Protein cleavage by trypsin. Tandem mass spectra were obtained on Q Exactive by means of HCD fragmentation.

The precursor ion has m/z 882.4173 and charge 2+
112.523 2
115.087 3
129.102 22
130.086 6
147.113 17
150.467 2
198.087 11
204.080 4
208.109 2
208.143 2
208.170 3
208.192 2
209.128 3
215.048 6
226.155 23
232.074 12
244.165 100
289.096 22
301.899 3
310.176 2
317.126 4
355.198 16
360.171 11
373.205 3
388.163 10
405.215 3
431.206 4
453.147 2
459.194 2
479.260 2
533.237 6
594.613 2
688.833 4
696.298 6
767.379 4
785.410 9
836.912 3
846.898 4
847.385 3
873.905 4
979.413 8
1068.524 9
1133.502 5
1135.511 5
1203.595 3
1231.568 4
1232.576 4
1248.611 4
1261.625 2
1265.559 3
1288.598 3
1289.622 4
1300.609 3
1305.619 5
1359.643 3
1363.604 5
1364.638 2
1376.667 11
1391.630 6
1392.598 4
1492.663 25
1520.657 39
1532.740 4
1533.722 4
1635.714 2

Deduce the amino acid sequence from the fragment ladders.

The uncharged mass of the precursor at m/z 882.4173 (2+) is 1762.820 Da.

y ladder (C-terminus first), start = water + proton (19.018):
y1 147.113: +128.095 = K
y2 244.165: +97.052 = P
y3 373.205: +129.040 = E
y4 533.237: +160.032 = C(+57.02)
y5 696.298: +163.061 = Y
y(n) 979.413: +283.115 = possibly P + W
y(n) 1135.511: +156.098 = R
y(n) 1248.611: +113.100 = L/I
y(n) 1305.619: +57.008 = G
y(n) 1376.667: +71.048 = A
y(n) 1532.740: +156.073 = possibly G + V
From: last y ion; to: whole peptide (MH+); difference: 231.09 = possibly A + C(+57.02)

We read the b series from the N-terminus, starting from a proton (1.007):
b2 232.074: +231.067 = possibly A + C(+57.02)
b3 289.096: +57.022 = G
b4 388.163: +99.067 = V
b5 459.194: +71.031 = A
b(n) 785.410: +326.216 = a stretch of undetermined residues
b(n) 1068.524: +283.114 = possibly P + W
b(n) 1231.568: +163.044 = Y
b(n) 1520.657: +289.089 = possibly C(+57.02) + E
From the last b ion to the whole peptide (MH+ - H2O): 225.16 = possibly K + P

Sequence with mass gaps: <231.067>GVAGLR<283.114>YC(cam)EPK. I and L are not distinguished.

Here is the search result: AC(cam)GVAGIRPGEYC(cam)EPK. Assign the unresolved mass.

AC(cam) accounts for the 231.067 gap (calc. 231.068).
PGE accounts for the 283.114 gap (calc. 283.117).
The peptide's calculated mass is 1762.813 Da.

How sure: 99%
Matched peaks:
147.113	y1+
244.165	y2+
373.205	y3+
533.237	y4+
696.298	y5+
979.413	y8+
1135.511	y9+
1248.611	y10+
1305.619	y11+
1376.667	y12+
688.833	y12++
1532.740	y14+
846.898	y15++
232.074	b2+
289.096	b3+
388.163	b4+
459.194	b5+
785.410	b8+
1068.524	b11+
1231.568	b12+
1391.630	b13+
1520.657	b14+
129.102	y1-H2O+
130.086	y1-NH3+
226.155	y2-H2O+
355.198	y3-H2O+
1288.598	y11-NH3+
1359.643	y12-NH3+
204.080	a2+
360.171	a4+
431.206	a5+
1203.595	a12+
1492.663	a14+
873.905	prec-NH3++
317.126	internal C(cam)GV
1232.576	b12+ 13C